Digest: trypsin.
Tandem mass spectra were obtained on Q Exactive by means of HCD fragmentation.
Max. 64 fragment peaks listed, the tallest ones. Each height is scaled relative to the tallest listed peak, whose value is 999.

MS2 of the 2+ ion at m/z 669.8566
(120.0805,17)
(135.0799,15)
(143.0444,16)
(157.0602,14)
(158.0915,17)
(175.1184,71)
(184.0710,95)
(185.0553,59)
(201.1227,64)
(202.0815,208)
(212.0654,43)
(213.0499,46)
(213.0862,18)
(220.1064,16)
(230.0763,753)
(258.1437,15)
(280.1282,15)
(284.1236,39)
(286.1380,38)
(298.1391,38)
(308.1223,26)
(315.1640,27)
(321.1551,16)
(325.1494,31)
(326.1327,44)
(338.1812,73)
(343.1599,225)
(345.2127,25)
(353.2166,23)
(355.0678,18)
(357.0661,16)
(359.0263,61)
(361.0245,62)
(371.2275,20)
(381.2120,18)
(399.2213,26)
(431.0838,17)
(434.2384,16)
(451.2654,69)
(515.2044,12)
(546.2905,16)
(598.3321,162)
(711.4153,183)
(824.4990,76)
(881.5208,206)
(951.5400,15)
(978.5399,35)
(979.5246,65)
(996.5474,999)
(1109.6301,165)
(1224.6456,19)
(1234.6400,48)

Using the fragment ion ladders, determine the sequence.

For the precursor at m/z 669.8566 in charge state 2+, the neutral mass is 1337.699 Da.

y series read C-terminus first; origin at water plus a proton (19.018):
y1 175.1184: +156.1006 = R
y2 338.1812: +163.0628 = Y
y3 451.2654: +113.0842 = L/I
y4 598.3321: +147.0667 = F
y5 711.4153: +113.0832 = L/I
y6 824.4990: +113.0837 = L/I
y7 881.5208: +57.0218 = G
y8 996.5474: +115.0266 = perhaps D
y9 1109.6301: +113.0827 = L/I
From the final y ion to the full peptide (MH+): 229.08 = maybe D + N; order not shown

b ladder, read from the N-terminal end, beginning with a proton (1.007):
b2 230.0763: +229.0690 = maybe D + N; order not shown
b3 343.1599: +113.0836 = L/I
b5 515.2044: +172.0445 = maybe D + G; order not shown

Together the steps give [229.0690 Da]L[115.0266 Da]GLLFLYR, with each open stretch written as its mass. L is written for L/I.

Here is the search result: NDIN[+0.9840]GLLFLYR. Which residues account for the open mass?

ND weighs 229.070, for the gap of 229.0690.
N[+0.9840] weighs 115.027, for the gap of 115.0266.
Calculated mass 1337.698 Da; observed 1337.699 Da.

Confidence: secure
Ion assignments: 175.12 (y(1) +R) | 338.18 (y(2) +Y) | 451.27 (y(3) +L) | 598.33 (y(4) +F) | 711.42 (y(5) +L) | 824.50 (y(6) +L) | 881.52 (y(7) +G) | 996.55 (y(8) +N[+0.9840]) | 1109.63 (y(9) +I) | 230.08 (b(2) +ND) | 343.16 (b(3) +I) | 515.20 (b(5) +N[+0.9840]G) | 158.09 (y(1)-NH3) | 321.16 (y(2)-NH3) | 434.24 (y(3)-NH3) | 979.52 (y(8)-NH3) | 212.07 (b(2)-H2O) | 213.05 (b(2)-NH3) | 325.15 (b(3)-H2O) | 326.13 (b(3)-NH3) | 202.08 (a(2)) | 315.16 (a(3)) | 286.14 (IN[+0.9840]G internal) | 399.22 (IN[+0.9840]GL internal) | 120.08 (imm. F)